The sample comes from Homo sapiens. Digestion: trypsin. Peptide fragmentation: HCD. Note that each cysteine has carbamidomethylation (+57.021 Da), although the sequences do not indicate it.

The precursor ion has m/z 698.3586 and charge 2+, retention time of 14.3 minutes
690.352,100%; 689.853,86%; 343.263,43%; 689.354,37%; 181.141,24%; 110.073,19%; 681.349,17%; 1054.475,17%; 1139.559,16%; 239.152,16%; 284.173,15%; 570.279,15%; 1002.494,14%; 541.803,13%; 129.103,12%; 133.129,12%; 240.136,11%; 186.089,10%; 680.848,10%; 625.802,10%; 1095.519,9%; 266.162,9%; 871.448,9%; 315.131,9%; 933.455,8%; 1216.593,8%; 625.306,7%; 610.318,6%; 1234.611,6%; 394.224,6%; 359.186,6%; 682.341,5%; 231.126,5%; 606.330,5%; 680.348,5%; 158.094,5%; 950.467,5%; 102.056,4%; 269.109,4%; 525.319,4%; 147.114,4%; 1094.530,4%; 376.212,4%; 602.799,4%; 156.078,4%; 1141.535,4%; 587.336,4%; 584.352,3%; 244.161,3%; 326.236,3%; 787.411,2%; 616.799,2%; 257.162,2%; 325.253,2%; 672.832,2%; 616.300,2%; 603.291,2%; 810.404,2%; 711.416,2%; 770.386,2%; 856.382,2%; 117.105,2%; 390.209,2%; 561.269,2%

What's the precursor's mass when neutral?
Mass (neutral) 1394.703 Da, computed as (m/z − 1.00728) × 2.

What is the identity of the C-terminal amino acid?
Lysine, symbol K.

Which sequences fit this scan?
  QKHMCSVLQHK | 99%

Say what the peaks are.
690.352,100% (prec-NH3^2+ 13C); 689.853,86% (prec-NH3^2+); 343.263,43% (?); 689.354,37% (prec-H2O^2+); 181.141,24% (?); 110.073,19% (imm H); 681.349,17% (?); 1054.475,17% (?); 1139.559,16% (y9); 239.152,16% (b2-H2O); 284.173,15% (y2); 570.279,15% (y9^2+); 1002.494,14% (y8); 541.803,13% (?); 129.103,12% (y1-H2O); 133.129,12% (?); 240.136,11% (b2-NH3); 186.089,10% (?); 680.848,10% (?); 625.802,10% (b10^2+ 13C); 1095.519,9% (b9-NH3); 266.162,9% (y2-H2O); 871.448,9% (y7); 315.131,9% (?); 933.455,8% (?); 1216.593,8% (?); 625.306,7% (b10^2+); 610.318,6% (?); 1234.611,6% (?); 394.224,6% (b3); 359.186,6% (?); 682.341,5% (?); 231.126,5% (?); 606.330,5% (?); 680.348,5% (?); 158.094,5% (?); 950.467,5% (?); 102.056,4% (?); 269.109,4% (int(HM)); 525.319,4% (y4); 147.114,4% (y1); 1094.530,4% (b9-H2O); 376.212,4% (b3-H2O); 602.799,4% (?); 156.078,4% (?); 1141.535,4% (?); 587.336,4% (?); 584.352,3% (?); 244.161,3% (?); 326.236,3% (?); 787.411,2% (?); 616.799,2% (b10-NH3^2+); 257.162,2% (b2); 325.253,2% (?); 672.832,2% (?); 616.300,2% (b10-H2O^2+); 603.291,2% (?); 810.404,2% (?); 711.416,2% (y6); 770.386,2% (?); 856.382,2% (?); 117.105,2% (?); 390.209,2% (?); 561.269,2% (y9-H2O^2+)